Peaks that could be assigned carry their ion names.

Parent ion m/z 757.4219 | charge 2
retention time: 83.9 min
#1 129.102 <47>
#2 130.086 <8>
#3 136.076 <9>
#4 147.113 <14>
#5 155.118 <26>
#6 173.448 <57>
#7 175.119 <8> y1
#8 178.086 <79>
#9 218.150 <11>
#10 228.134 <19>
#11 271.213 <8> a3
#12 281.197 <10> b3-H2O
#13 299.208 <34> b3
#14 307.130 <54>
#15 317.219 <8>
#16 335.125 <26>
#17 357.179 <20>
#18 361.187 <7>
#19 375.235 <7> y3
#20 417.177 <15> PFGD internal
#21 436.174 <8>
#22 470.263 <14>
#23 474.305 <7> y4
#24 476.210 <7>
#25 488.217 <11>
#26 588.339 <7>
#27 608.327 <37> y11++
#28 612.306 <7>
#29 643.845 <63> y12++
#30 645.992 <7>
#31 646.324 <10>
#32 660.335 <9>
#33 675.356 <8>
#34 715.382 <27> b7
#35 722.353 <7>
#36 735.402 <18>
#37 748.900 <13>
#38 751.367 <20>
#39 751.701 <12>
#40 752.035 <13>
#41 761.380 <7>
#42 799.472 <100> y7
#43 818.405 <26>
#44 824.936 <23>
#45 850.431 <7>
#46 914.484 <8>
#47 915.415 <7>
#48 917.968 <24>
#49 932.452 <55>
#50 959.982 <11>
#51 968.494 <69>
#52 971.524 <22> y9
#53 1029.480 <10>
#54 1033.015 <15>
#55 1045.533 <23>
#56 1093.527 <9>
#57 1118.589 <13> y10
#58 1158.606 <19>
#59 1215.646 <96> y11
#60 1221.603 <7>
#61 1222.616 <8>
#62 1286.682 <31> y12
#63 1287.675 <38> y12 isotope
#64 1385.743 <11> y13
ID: KVAPFGDPVEVTVR (confidence 99%)
Mods: none; Chemical formula: C69H112N18O20; Matched intensity: 37%; Bond coverage: 9 of 13; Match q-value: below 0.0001; Taxon: [Clostridium] asparagiforme; Stretches of unproven order: G6-D7, P8-E10, T12-V13
Likely also present: VQELLNGTAIDEGR (2+, m/z 757.89): 228.134 (b2), 357.179 (b3), 361.187 (y3), 470.263 (b4), 476.210 (y4), 660.335 (y6), 761.380 (y7), 818.405 (y8), 932.452 (y9), 1045.533 (y10)

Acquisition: The proteins had been digested by trypsin. MS used: Orbitrap Fusion.